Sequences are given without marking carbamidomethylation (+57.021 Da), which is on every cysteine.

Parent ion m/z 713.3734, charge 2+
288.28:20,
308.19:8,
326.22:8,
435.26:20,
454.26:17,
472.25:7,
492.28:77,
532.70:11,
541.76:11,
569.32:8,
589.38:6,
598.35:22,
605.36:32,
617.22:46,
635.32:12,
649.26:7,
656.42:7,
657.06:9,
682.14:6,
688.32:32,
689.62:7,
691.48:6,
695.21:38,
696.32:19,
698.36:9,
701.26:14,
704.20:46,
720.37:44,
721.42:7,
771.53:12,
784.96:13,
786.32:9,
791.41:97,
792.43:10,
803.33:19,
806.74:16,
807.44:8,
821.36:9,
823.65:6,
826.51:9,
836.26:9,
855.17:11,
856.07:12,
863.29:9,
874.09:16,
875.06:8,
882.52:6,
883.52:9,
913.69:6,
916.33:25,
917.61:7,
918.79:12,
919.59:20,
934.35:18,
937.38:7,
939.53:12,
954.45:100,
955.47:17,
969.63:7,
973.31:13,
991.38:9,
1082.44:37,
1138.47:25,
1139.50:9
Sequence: ETIQYADIGFLR [0.99]
PTMs: none | Matched intensity: 68% | Bond coverage: 9 of 11 | Stretches of unproven order: E1-T2, L11-R12
Fragment annotation: y2 = 288.28; y3 = 435.26; y4 = 492.28; y5 = 605.36; y6 = 720.37; y7 = 791.41; y8 = 954.45; y9 = 1082.44; y9^2 = 541.76; y10^2 = 598.35; b4 = 472.25; b5 = 635.32; b7 = 821.36; b8 = 934.35; b9 = 991.38; b10 = 1138.47; y8-NH3 = 937.38; y10-H2O^2 = 589.38; b3-H2O = 326.22; b4-H2O = 454.26; b5-H2O = 617.22; b6-H2O = 688.32; b7-H2O = 803.33; b8-H2O = 916.33; p-H2O^2 = 704.20; y6+i = 721.42; y7+i = 792.43; y8+i = 955.47; b10+i = 1139.50

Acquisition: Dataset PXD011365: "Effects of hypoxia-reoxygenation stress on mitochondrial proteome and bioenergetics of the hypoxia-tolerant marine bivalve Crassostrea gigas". Derived from Magallana gigas. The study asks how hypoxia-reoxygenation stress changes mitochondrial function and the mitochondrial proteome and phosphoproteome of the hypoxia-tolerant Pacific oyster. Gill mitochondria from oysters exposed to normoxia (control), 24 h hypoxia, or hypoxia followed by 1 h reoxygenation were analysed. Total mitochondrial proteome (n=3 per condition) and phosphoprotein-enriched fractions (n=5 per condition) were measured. Recorded for this sample: material: gill mitochondria; extract: phosphoprotein-enriched mitochondrial proteins. The proteins had been digested by trypsin. Fragment m/z values are accurate only to about 0.5.